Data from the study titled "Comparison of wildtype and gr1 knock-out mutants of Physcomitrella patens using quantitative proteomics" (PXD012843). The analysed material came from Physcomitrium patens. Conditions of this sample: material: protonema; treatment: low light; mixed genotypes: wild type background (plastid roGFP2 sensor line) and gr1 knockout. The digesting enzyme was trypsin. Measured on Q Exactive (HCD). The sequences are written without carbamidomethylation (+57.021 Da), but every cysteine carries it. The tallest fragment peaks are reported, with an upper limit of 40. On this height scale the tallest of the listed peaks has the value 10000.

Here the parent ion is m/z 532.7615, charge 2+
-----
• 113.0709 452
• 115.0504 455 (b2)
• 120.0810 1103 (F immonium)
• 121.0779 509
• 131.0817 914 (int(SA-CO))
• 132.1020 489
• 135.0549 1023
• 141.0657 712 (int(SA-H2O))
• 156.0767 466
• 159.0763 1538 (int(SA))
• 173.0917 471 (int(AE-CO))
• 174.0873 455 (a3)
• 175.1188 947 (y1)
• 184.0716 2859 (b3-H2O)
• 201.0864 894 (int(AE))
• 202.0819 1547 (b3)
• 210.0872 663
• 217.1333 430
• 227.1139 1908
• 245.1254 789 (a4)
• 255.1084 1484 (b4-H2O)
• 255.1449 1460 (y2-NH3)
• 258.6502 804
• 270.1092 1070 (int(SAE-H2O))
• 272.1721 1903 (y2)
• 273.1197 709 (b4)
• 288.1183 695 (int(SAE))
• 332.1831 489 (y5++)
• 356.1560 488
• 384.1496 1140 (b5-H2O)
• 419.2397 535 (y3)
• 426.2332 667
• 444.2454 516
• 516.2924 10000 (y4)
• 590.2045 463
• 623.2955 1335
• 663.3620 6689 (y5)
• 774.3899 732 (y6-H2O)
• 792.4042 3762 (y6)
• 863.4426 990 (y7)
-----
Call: GGSAEFPFPR
P(correct): 0.99
Modifications: none
Elemental formula: C49H69N13O14
Error: -0.2 ppm
Source protein: Lipoxygenase (LOC112292633, A9U1H4)
Termini: one end was not made by the enzyme
Order not fixed by the main ion series: none